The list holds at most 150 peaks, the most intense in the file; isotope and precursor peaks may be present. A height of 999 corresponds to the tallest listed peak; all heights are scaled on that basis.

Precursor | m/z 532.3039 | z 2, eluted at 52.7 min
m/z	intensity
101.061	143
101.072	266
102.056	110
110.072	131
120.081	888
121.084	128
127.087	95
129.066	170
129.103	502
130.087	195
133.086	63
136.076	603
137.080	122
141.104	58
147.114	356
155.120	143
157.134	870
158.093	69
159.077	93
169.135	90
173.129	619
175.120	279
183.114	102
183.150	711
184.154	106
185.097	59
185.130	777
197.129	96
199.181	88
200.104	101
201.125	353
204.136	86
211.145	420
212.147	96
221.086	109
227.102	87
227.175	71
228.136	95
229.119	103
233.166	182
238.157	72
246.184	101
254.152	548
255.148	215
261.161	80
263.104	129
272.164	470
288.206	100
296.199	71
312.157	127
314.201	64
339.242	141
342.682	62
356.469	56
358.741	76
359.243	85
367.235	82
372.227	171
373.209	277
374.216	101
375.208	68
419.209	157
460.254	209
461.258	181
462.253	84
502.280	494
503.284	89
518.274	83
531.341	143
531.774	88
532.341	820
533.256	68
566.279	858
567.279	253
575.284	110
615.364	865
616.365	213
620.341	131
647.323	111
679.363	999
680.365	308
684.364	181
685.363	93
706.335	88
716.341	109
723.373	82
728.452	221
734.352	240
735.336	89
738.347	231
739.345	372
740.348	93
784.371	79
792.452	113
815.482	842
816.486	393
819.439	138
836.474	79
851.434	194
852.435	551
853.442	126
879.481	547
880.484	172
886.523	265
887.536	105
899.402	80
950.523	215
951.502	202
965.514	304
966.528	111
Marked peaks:
679.363,y5
120.081,Imm-F
157.134,a2
615.364,y5-CH4SO
566.279,y4
815.482,y7-CH4SO
185.130,b2
254.152,b3-H2O
879.481,y7
502.280,y4-CH4SO
272.164,b3
816.486,y7-CH4SO isotope
680.365,y5 isotope
175.120,y1
886.523,y8-CH4SO
567.279,y4 isotope
728.452,y6-CH4SO
255.148,y2-NH3
950.523,y8
616.365,y5-CH4SO isotope
880.484,y7 isotope
419.209,y3
121.084,Imm-F isotope
792.452,y6
503.284,y4-CH4SO isotope
367.235,b4-H2O
158.093,y1-NH3
Putative peptide: LASILFM(ox)PR
Conf.: high
Modified residues: oxidation on M7
Formula: C49H82N12O12S
Calculated monoisotopic mass: 1062.5896 Da
Precursor mass error: +3.4 ppm
Backbone bonds with an ion: 7 of 8
Measured neutral mass: 1062.593 Da

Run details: The sample comes from Saccharomyces cerevisiae. The sample: material: mitochondria; genotype: fmp40 deletion; method: Orbitrap Exploris 480, DDA positive mode. Cleavage enzyme: trypsin. Ions fragmented via HCD.